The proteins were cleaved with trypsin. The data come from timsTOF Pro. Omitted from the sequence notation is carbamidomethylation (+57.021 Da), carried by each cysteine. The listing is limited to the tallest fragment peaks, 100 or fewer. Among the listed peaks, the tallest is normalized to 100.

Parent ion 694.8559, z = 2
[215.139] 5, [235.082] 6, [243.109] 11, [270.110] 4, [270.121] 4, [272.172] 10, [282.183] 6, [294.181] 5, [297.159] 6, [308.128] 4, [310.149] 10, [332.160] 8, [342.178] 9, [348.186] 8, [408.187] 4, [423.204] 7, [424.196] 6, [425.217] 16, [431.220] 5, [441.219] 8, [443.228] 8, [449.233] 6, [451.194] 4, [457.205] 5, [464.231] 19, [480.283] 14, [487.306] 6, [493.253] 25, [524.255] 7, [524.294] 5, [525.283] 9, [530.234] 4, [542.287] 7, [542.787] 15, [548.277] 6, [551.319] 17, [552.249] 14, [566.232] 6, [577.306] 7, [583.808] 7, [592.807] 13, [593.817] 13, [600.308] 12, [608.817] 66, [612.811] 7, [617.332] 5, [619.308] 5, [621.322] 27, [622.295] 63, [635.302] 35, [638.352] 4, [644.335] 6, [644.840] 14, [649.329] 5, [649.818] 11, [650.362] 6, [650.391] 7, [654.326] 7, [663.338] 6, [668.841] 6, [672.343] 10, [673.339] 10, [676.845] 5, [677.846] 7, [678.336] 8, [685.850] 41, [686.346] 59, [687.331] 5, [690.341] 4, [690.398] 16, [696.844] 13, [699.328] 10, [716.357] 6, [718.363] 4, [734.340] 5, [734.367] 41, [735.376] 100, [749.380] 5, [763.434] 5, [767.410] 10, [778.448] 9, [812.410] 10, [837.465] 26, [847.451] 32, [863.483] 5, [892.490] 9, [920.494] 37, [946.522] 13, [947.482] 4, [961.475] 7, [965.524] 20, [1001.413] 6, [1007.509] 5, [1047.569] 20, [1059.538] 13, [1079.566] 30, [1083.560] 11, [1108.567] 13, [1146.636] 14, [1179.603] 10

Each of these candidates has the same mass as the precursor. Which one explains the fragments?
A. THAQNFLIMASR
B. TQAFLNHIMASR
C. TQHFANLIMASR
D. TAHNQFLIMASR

D - TAHNQFLIMASR. Matched b and y fragment ions: 10 for A, 4 for B, 6 for C and 13 for D.

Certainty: near certain, 99%
Peak assignments: 310.149 b3; 424.196 b4; 464.231 y4; 524.255 a5; 552.249 b5; 577.306 y5; 600.308 y10-NH3++; 608.817 y10++; 644.335 y11++; 685.850 precursor-H2O++; 686.346 precursor-NH3++; 690.398 y6; 699.328 b6; 812.410 b7; 837.465 y7; 965.524 y8; 1079.566 y9
Likely co-fragmented peptide: NQVTVLVGETGSGK [z=2] - 243.109 b2; 342.178 b3; 348.186 y4; 443.228 b4; 449.233 y5; 635.302 y7; 734.367 y8; 847.451 y9; 946.522 y10; 1047.569 y11; 1146.636 y12